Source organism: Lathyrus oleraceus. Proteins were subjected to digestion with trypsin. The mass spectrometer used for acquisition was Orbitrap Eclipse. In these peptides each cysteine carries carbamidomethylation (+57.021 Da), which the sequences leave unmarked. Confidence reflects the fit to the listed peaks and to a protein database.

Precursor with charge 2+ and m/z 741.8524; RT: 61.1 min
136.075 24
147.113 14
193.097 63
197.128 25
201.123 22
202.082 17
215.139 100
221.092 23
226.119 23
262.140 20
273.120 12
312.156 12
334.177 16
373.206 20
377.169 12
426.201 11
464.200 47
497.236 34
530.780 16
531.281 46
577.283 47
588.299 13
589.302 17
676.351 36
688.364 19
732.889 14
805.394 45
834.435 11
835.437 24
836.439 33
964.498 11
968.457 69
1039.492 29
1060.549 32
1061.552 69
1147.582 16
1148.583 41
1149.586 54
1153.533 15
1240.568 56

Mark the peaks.
136.075: Y immonium, 147.113: y1, 201.123: internal-IS, 202.082: internal-SN, 215.139: a2, 262.140: y2, 273.120: internal-SNA, 312.156: b3-H2O, 377.169: y3, 426.201: b4-H2O, 464.200: y4, 497.236: b5-H2O, 577.283: y5, 676.351: y6, 805.394: y7, 968.457: y8, 1039.492: y9, 1153.533: y10, 1240.568: y11

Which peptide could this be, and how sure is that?
1. EISNAYEVLSDDK | 99%
Apparently also in the isolation window: GYISPQFVTNPEK, charge 2, m/z 740.38; its peaks: 221.092: b2, 334.177: b3, 373.206: y3, 588.299: y5, 834.435: y7